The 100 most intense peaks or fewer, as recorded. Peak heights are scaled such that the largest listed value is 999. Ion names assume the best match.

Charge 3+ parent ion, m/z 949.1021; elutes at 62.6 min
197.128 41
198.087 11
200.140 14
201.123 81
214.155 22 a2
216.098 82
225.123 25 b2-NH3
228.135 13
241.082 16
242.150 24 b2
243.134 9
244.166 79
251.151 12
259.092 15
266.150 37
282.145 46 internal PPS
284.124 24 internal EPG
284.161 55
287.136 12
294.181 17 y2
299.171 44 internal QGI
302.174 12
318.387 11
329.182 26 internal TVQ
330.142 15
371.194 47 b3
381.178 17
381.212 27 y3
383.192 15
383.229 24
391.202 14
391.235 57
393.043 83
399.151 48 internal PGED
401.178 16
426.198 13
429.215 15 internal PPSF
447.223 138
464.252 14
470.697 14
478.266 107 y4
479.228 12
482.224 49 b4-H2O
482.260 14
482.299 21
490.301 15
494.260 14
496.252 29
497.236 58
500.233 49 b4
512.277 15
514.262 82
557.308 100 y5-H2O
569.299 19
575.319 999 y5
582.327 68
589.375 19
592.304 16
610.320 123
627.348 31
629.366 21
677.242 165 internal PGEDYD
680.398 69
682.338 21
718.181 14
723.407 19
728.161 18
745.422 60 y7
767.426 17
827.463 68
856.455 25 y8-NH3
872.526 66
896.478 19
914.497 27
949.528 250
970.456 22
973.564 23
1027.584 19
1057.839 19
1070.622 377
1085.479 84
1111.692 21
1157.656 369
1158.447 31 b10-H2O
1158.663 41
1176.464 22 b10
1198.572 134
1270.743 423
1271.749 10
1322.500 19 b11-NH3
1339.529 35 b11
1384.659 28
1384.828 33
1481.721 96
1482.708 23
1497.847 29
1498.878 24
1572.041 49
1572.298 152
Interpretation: QLEEPGEDYDYMTNSTVQGIPPSFK - 0.90
Mods: none | Formula: C125H185N29O45S | Calculated mass: 2844.2800 Da | Precursor mass error: +1.6 ppm | Protein's organism: Schistosoma mansoni | Stretches of unproven order: Q1-L2, P5-D10, M12-Q18, G19-I20, F24-K25

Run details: Sample source (organism): Schistosoma mansoni. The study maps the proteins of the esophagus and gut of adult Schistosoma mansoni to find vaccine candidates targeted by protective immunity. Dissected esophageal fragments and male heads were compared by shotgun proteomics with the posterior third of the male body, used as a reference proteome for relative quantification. Recorded for this sample: material: esophageal fragment; time: adult, 45 days after mouse infection. Cleaved with trypsin.